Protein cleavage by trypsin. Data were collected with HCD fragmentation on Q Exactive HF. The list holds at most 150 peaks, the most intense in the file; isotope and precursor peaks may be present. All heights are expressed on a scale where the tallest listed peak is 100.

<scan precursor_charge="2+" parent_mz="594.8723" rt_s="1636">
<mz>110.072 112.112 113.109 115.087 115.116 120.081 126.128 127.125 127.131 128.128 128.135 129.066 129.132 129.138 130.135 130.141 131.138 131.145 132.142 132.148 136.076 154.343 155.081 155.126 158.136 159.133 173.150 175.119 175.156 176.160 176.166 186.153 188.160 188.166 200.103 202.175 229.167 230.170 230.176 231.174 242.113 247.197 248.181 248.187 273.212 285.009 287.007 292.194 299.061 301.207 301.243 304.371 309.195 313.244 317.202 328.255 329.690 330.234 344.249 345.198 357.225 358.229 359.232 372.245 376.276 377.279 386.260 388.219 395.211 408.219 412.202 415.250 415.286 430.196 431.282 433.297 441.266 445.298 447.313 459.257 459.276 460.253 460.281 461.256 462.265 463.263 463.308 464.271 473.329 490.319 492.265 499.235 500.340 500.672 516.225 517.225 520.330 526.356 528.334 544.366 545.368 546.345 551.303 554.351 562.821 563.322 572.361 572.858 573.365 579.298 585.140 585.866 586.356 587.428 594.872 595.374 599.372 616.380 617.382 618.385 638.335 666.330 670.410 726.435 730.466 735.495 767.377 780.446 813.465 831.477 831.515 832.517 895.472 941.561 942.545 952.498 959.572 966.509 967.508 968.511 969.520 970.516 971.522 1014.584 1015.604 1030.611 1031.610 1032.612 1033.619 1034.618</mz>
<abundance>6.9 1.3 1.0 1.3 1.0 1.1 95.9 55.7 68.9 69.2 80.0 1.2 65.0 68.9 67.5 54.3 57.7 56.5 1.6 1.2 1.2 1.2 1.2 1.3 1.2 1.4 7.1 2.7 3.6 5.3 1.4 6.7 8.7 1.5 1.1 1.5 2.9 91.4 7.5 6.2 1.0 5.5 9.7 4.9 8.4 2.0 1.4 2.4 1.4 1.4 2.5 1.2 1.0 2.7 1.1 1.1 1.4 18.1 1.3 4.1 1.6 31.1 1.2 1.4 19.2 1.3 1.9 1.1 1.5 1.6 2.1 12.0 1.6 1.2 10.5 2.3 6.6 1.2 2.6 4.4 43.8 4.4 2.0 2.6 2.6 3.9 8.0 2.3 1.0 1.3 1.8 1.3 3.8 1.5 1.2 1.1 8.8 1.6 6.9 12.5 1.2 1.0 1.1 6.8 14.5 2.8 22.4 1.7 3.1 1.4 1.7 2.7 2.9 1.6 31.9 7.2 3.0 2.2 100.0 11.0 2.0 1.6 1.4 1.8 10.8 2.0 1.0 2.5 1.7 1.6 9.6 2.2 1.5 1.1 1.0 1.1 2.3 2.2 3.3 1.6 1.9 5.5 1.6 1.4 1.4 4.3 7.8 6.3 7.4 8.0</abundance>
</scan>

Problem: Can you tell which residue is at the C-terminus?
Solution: K (lysine).

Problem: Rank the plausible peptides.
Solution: (+229.16)-QTLPGSK(+229.16)
Confidence in the match: 0.99

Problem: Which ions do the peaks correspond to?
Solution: reporter 126.13, reporter 127.13, reporter 127.13, reporter 128.13, reporter 128.14, reporter 129.13, reporter 129.14, reporter 130.14, reporter 130.14, reporter 131.14, reporter 131.15, reporter iso1 132.14, reporter iso1 132.15, int(PG) 155.08, cleaved tag 230.17, cleaved tag iso1 231.17, int(PGS) 242.11, y4 2+ 309.20, a1 330.23, y5-NH3 2+ 357.23, b1 358.23, b1 iso1 359.23, y1 376.28, y1 iso1 377.28, a2 431.28, b2-H2O 441.27, y2-H2O 445.30, b2 459.28, b2 iso1 460.28, y2 463.31, y3 520.33, a3 544.37, a3 iso1 545.37, b3-H2O 554.35, b3 572.36, b3 iso1 573.37, precursor-H2O 2+ 585.87, precursor-NH3 2+ 586.36, precursor 2+ 594.87, precursor 2+ iso1 595.37, y4-H2O 599.37, y4 617.38, y4 iso1 618.39, b5 726.44, y5 730.47, b6 813.47, y6 831.52, y6 iso1 832.52

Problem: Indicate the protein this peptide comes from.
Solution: Nicotinate phosphoribosyltransferase (NAPRT, Q6XQN6), residues 415 to 421.

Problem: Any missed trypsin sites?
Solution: None.